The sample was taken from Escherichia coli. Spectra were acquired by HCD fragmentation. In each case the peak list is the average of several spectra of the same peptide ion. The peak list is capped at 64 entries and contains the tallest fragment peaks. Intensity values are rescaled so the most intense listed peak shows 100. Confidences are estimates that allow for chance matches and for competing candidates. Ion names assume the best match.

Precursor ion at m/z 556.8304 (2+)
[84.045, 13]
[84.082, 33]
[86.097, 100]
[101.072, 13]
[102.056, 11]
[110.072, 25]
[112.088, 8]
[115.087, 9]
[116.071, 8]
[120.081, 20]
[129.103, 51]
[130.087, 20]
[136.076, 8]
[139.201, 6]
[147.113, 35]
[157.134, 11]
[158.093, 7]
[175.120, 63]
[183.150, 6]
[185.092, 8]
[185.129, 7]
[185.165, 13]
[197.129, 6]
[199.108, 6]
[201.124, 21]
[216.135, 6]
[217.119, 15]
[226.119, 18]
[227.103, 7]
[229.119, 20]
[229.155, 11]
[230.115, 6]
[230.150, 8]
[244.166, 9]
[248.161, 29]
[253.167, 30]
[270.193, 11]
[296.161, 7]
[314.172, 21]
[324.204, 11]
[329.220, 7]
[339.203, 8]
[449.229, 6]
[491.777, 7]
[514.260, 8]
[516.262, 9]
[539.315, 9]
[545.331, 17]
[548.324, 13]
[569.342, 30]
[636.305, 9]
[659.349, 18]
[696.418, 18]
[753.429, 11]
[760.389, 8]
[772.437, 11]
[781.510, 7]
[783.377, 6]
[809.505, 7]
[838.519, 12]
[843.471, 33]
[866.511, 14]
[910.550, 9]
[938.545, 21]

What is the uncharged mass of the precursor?
Using (m/z − 1.00728) × 2, the mass is 1111.646 Da.

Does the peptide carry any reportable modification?
None to report.

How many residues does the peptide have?
The peptide has 10 residues.

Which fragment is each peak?
175.120	y1
659.349	y6
772.437	y7
843.471	y8
270.193	b2
696.418	b7
809.505	b8
938.545	b9
158.093	y1-NH3
514.260	y4-NH3
491.777	y9-NH3^2
253.167	b2-NH3
324.204	b3-NH3
781.510	a8
910.550	a9
548.324	precursor-NH3^2
84.045	E-H2O immonium
86.097	L/I immonium
102.056	E immonium
112.088	R-NH3 immonium

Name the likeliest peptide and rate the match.
LRALGANIER, probability 0.99

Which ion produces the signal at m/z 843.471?
That's y8 at m/z 843.471, in other words the last 8 residues (ALGANIER), charge 1+.